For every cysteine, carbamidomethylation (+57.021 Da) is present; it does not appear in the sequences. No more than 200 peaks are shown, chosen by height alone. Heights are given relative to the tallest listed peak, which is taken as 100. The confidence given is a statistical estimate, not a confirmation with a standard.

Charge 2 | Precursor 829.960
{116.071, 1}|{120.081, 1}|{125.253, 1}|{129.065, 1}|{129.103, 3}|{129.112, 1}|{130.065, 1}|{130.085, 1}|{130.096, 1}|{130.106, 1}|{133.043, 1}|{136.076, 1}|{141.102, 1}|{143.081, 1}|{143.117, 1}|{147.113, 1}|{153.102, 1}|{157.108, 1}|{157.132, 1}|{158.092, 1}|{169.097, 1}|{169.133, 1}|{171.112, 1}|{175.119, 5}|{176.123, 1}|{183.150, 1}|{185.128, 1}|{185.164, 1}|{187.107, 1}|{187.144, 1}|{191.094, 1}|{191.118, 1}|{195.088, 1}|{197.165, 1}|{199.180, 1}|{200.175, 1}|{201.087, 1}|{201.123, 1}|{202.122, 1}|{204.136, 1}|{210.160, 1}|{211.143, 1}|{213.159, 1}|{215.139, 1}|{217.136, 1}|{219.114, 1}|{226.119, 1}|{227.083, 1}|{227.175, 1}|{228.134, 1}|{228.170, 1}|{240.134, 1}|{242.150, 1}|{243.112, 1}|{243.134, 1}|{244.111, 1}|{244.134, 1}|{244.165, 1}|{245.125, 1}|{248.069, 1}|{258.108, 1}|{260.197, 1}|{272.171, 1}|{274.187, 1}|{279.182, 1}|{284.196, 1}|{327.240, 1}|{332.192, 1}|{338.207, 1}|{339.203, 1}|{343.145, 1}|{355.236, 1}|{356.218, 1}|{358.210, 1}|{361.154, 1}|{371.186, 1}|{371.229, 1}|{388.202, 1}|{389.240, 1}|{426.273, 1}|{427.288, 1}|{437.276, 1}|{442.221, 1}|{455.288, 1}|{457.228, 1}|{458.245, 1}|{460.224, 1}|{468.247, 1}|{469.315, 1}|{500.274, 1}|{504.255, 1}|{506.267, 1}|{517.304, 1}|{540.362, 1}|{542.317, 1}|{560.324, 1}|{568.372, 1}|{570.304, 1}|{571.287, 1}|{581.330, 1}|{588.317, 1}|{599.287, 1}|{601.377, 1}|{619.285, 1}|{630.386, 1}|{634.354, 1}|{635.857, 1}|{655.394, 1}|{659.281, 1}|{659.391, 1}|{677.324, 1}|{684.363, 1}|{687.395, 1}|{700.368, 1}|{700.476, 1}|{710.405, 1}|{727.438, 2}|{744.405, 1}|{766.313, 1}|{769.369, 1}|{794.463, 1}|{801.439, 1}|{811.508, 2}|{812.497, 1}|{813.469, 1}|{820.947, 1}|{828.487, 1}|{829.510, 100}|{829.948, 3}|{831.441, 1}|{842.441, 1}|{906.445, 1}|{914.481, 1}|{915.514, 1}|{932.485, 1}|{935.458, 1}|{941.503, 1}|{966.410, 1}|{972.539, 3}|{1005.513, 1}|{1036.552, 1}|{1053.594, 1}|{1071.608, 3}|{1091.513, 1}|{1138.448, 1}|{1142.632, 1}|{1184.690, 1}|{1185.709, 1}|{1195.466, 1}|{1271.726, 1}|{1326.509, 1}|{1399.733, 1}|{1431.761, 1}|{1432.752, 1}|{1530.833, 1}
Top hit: KVCSIVGSTPLQEIK, very strong, 99%
PTMs: only the fixed ones | Intensity explained: 18% | Bond coverage: 13 of 14 | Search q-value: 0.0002 | Source protein: ABC transporter glutamine-binding protein GlnH (glnH3, A0ABY3Z228) | Residues: 176-190 | Species: Streptomyces rimosus | Measured neutral mass: 1657.905 Da
Explained peaks:
  129.10 y1-H2O
  130.09 y1-NH3
  133.04 immonium C(cam)
  147.11 y1
  200.18 a2
  210.16 b2-H2O
  211.14 b2-NH3
  228.17 b2
  260.20 y2
  339.20 int. PLQ
  343.15 int. CSI-H2O
  361.15 int. CSI
  371.23 y3-H2O
  388.20 b3
  389.24 y3
  457.23 b4-H2O
  460.22 int. VCSI
  468.25 int. PLQE
  500.27 y4-NH3
  506.27 b10-H2O^2
  517.30 y4
  560.32 a5
  570.30 b5-H2O
  571.29 b5-NH3
  581.33 int. PLQEI
  588.32 b5
  630.39 y5
  635.86 b12^2
  659.39 a6
  687.40 b6
  700.37 b13^2
  710.41 y6-NH3
  727.44 y6
  744.41 b7
  820.95 p-H2O^2
  914.48 b9-H2O
  915.51 y8
  932.49 b9
  972.54 y9
  1053.59 y10-H2O
  1071.61 y10
  1142.63 b11
  1184.69 y11
  1271.73 y12
  1399.73 b13
  1431.76 y13
  1530.83 y14

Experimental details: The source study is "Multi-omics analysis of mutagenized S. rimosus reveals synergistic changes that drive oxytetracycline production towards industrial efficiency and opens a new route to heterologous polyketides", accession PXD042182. The biological source of the sample is Streptomyces rimosus subsp. rimosus. Sample conditions: material: cells. Proteins were proteolysed with trypsin. Spectrometer: Q Exactive HF. Processing: isotope clusters collapsed and converted to charge 1; other peaks left as measured.